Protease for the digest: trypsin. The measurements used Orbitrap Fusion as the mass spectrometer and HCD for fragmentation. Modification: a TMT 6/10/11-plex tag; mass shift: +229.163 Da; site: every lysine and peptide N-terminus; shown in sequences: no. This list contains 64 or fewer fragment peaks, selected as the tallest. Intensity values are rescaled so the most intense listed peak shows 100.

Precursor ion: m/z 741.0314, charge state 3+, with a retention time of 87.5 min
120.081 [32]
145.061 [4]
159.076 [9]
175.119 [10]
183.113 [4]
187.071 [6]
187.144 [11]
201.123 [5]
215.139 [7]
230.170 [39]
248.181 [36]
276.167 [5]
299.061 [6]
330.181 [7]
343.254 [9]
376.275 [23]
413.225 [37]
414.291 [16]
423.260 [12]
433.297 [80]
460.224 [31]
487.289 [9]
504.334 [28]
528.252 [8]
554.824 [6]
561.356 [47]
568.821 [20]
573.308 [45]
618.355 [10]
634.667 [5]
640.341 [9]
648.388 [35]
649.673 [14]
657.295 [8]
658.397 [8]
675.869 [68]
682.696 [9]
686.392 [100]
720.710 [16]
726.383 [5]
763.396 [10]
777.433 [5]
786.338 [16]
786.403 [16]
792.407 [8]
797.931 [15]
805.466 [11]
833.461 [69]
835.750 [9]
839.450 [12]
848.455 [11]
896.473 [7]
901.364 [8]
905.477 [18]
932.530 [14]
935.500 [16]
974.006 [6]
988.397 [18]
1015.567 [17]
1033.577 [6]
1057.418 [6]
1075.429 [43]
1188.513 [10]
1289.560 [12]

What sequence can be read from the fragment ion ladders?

The neutral mass calculated from the precursor m/z 741.0314 and charge 3+ is 2220.072 Da.

The y series is read from the C-terminus and starts from water plus a proton (19.018):
y1 175.119: +156.101 = R
y2 276.167: +101.048 = T
y3 413.225: +137.058 = H
y4 528.252: +115.027 = D
y5 657.295: +129.043 = E
y6 786.338: +129.043 = E
y7 901.364: +115.026 = D
y8 988.397: +87.033 = S
y9 1075.429: +87.032 = S
y10 1188.513: +113.084 = L/I
y11 1289.560: +101.047 = T
The last y ion falls 931.52 short of MH+, which corresponds to a gap of unknown composition

b series read N-terminus first; origin at a proton (1.007):
b2 460.224: +459.217 = perhaps D + D, after taking off the terminal +229.16
b3 573.308: +113.084 = L/I
b4 686.392: +113.084 = L/I
b5 833.461: +147.069 = F
b6 932.530: +99.069 = V
b7 1033.577: +101.047 = T

What the steps support is [459.217 Da]LLFVTLSSDEEDHTR; they leave the rest open. Leu and Ile weigh the same, so both are written L.

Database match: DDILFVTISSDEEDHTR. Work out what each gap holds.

459.217 = [+229.1629]-DD (calculated 459.217)
Peptide mass: 2220.075 Da (calculated).

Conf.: very high
Matched peaks: {"y1": 175.119, "y2": 276.167, "y3": 413.225, "y4": 528.252, "y5": 657.295, "y6": 786.338, "y7": 901.364, "y8": 988.397, "y9": 1075.429, "y10": 1188.513, "y11": 1289.560, "b2": 460.224, "b3": 573.308, "b4": 686.392, "b5": 833.461, "b6": 932.530, "b7": 1033.577, "y9-H2O": 1057.418, "b7-H2O": 1015.567, "a4": 658.397, "a5": 805.466, "int(VT-H2O)": 183.113, "int(TI-CO)": 187.144, "int(VT)": 201.123, "int(TI)": 215.139, "Imm-F": 120.081, "whole tag": 230.170}